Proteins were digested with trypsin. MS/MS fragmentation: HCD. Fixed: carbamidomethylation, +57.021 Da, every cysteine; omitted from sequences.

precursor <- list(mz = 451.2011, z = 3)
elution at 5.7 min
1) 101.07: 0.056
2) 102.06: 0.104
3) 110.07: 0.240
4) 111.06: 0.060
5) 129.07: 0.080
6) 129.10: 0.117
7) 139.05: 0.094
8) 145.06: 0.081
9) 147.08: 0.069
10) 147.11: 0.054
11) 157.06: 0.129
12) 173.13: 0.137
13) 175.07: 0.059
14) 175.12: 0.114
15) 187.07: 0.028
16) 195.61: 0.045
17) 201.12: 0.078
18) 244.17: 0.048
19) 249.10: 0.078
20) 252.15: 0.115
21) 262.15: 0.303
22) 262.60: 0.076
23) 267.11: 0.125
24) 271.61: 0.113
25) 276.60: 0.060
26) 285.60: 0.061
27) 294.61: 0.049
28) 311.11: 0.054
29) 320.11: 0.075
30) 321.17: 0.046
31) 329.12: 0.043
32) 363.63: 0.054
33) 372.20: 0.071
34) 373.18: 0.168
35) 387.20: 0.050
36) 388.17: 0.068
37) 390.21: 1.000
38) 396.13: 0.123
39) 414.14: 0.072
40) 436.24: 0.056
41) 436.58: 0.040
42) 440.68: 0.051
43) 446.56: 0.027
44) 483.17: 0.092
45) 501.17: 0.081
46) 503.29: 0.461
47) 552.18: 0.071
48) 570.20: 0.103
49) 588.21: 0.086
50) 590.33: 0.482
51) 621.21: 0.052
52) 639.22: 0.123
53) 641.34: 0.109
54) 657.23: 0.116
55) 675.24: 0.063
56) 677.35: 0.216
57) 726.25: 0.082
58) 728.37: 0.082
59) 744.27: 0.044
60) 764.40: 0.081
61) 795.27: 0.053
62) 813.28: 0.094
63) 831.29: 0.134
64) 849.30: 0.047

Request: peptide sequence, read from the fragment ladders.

The neutral mass of the precursor (m/z 451.2011, 3+) is 1350.581 Da.

y fragments, read from the C-terminus, starting with one water and one proton (19.018):
y1 175.12: +156.10 = R
y2 262.15: +87.03 = S
y3 390.21: +128.06 = Q
y4 503.29: +113.08 = L/I
y5 590.33: +87.04 = S
y6 677.35: +87.02 = S
Step from the final y ion to the whole peptide (MH+): 674.24 = residues left unassigned

The b ions, taken from the N-terminus, build up from a proton (1.007):
b2 267.11: +266.10 = a gap consistent with E + H
b3 414.14: +147.03 = M(+15.99)
b4 501.17: +87.03 = S
b5 588.21: +87.04 = S
b6 675.24: +87.03 = S
b8 849.30: +174.06 = perhaps S + S

Result: {266.10}M[Oxidation]SSSSSLQSR, incomplete where a mass is shown. Leu and Ile weigh the same, so both are written L.

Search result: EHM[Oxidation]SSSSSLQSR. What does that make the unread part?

Gap 266.10 -> EH (266.102)
Total: 1350.583 Da calculated, 1350.581 Da from the precursor.

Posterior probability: 99%
Peak assignments:
175.12	y1 +R
262.15	y2 +S
390.21	y3 +Q
195.61	y3²⁺
503.29	y4 +L
252.15	y4²⁺
590.33	y5 +S
677.35	y6 +S
267.11	b2 +EH
414.14	b3 +M[Oxidation]
501.17	b4 +S
588.21	b5 +S
294.61	b5²⁺
675.24	b6 +S
849.30	b8 +SS
372.20	y3-H2O
373.18	y3-NH3
249.10	b2-H2O
396.13	b3-H2O
483.17	b4-H2O
570.20	b5-H2O
285.60	b5-H2O²⁺
657.23	b6-H2O
329.12	b6-H2O²⁺
744.27	b7-H2O
831.29	b8-H2O
102.06	a1
147.08	internal-SS-CO
157.06	internal-SS-H2O
173.13	internal-SL-CO
175.07	internal-SS
201.12	internal-SL
101.07	immonium Q
110.07	immonium H